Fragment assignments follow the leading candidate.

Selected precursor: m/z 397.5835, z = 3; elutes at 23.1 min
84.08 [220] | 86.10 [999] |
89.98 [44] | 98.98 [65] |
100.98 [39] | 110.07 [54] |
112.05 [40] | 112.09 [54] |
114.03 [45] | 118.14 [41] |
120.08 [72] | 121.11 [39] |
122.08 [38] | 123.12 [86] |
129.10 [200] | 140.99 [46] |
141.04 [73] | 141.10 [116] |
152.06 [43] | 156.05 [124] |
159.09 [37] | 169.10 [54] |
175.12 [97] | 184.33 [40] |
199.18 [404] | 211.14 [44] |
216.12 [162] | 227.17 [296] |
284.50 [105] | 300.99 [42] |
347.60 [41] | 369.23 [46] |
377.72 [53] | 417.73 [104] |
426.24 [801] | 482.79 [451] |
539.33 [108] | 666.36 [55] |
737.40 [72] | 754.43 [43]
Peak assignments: 86.10 imm L/I, 112.09 imm R-NH3, 141.10 int. PA-CO, 169.10 int. PA, 175.12 y1, 199.18 a2, 211.14 int. LP, 227.17 b2, 284.50 y8+++, 369.23 y3, 377.72 y7++, 417.73 y8-NH3++, 426.24 y8++, 482.79 y9++, 539.33 y10++, 666.36 y6-NH3, 737.40 y7-NH3, 754.43 y7
Candidate: LLLPAASRPPR
Estimated probability: 99%
Other possibilities: none in contention
Molecular formula: C54H95N17O13
Error: -0.7 ppm
Source protein: Splicing factor ESS-2 homolog (ESS2, Q96DF8)

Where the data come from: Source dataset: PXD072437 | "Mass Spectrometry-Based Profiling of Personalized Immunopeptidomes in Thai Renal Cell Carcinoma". Sample: Homo sapiens. Sample details: material: kidney tumour tissue; clinical group: renal cell carcinoma; extract: HLA class I immunopeptides (W6/32 immunoprecipitation); fraction: 2. No digest: the peptides were measured without adding a protease. Instrument: Q Exactive HF.